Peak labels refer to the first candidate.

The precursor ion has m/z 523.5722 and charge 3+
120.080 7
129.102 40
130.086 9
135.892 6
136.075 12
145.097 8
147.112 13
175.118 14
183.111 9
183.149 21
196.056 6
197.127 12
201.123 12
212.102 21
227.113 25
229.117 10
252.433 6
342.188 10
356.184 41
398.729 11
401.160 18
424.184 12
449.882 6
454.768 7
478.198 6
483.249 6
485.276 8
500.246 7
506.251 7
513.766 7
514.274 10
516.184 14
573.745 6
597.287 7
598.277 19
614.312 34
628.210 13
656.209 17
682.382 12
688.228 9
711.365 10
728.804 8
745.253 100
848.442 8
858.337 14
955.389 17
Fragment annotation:
227.113,y2 +HA
401.160,y3 +C[+71.0371]
516.184,y4 +D
688.228,y6 +GD
745.253,y7 +G
858.337,y8 +L
955.389,y9 +P
478.198,y9 2+
229.117,b2 +LD
614.312,b5 +KQE
711.365,b6 +P
356.184,b6 2+
597.287,b5-NH3
201.123,a2
Top hit: LDKQEPLGGDDC[+71.0371]HA
Certainty: very likely, 90%
Alternatives: n/a
Precursor mass error: +0.7 ppm; Bond coverage: 8 of 13; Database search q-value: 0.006; Source protein: T-complex protein 1 subunit alpha (cct-1, P41988); Taxon: Caenorhabditis elegans; Observed mass: 1567.695 Da

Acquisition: Sample from Caenorhabditis elegans. Experimental condition: material: embryos; treatment: heat stress (26 °C); extract: GFP-Trap immunoprecipitation. The protease used was trypsin. Instrument and fragmentation method: Orbitrap Exploris 480, HCD.